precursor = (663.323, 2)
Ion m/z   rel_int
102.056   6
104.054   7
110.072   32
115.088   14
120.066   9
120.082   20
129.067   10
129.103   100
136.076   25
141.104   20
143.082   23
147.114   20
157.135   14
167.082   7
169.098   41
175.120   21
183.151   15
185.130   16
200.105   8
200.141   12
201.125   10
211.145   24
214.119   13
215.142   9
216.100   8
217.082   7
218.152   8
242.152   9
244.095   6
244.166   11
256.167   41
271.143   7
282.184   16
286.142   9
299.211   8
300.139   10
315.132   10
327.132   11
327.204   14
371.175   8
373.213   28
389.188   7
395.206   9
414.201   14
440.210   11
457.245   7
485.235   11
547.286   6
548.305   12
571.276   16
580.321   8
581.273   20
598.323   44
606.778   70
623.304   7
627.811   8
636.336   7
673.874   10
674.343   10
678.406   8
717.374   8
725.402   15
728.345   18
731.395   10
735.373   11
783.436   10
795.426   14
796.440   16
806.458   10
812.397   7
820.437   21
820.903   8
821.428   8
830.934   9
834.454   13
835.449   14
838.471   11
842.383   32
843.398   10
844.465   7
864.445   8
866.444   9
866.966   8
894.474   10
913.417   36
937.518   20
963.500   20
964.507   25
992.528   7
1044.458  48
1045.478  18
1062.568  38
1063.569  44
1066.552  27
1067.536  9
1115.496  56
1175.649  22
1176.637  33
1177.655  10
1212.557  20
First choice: IPAMANFGEGYR
Estimated confidence: 99%
Other contenders: nothing close
Elemental formula: C59H88N16O17S
Monoisotopic mass: 1324.6234 Da
Matched intensity: 28%
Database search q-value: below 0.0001
Source protein: 2-oxoglutarate synthase subunit KorA (DEACI_2105, A0A8S0W394)
Organism: Acididesulfobacillus acetoxydans
Neutral mass: 1324.631 Da
Marked peaks:
* 102.06 = imm E
* 104.05 = imm M
* 120.08 = imm F
* 136.08 = imm Y
* 175.12 = y1
* 183.15 = a2
* 211.15 = b2
* 244.10 = internal-GEG
* 282.18 = b3
* 300.14 = internal-PAM
* 371.18 = internal-PAMA
* 395.21 = y3
* 581.27 = y5
* 606.78 = y11 2+
* 728.35 = y6
* 842.38 = y7
* 913.42 = y8
* 1044.46 = y9
* 1115.50 = y10
* 1212.56 = y11
Looks chimeric with: AALAAGADGLIVEVHPQPEK (3+), giving b2 143.08, y1 147.11, b3 256.17, b4 327.20, y3 373.21, y5 598.32, y7 834.45, y8 963.50, y9 1062.57, y10 1175.65

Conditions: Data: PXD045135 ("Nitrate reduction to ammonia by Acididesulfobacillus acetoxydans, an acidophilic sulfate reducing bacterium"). Biological source: Acididesulfobacillus acetoxydans. Sample conditions: strain: DSM 29876; material: cells; medium: anoxic basal medium with glycerol and yeast extract; time: mid-exponential phase; treatment: sulfate as electron acceptor (20 mM sulfate). Proteolysis: trypsin. Precursors were fragmented using HCD; instrument: Orbitrap Exploris 480.